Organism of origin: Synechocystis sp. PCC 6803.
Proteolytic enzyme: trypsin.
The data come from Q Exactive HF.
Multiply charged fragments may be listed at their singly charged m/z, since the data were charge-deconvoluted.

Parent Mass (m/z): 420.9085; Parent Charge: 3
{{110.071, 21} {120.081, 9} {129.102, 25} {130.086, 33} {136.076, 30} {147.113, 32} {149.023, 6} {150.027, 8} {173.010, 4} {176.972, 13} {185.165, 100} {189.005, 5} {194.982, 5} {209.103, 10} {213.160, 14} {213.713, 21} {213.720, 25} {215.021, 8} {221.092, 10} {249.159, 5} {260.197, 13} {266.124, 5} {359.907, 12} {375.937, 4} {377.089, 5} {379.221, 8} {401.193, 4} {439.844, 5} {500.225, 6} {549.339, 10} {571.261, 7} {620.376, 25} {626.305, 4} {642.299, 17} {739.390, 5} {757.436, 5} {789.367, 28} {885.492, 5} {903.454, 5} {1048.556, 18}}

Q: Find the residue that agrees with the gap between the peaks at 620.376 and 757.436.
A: gap=137.060; residue=histidine (H); residue mass=137.059

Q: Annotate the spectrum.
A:
110.071 → imm(H)
120.081 → imm(F)
129.102 → y1-18
130.086 → y1-17
136.076 → imm(Y)
147.113 → y1
185.165 → a2
209.103 → int(AH)
213.160 → b2
221.092 → int(YG)
260.197 → y2
266.124 → int(GAH)
379.221 → y7(2+)
549.339 → y5
620.376 → y6
757.436 → y7
885.492 → y9
1048.556 → y10

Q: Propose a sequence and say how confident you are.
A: VIYGAHAAAFLK (secure)

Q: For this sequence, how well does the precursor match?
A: Calc. m/z 420.9082, error +0.8 ppm.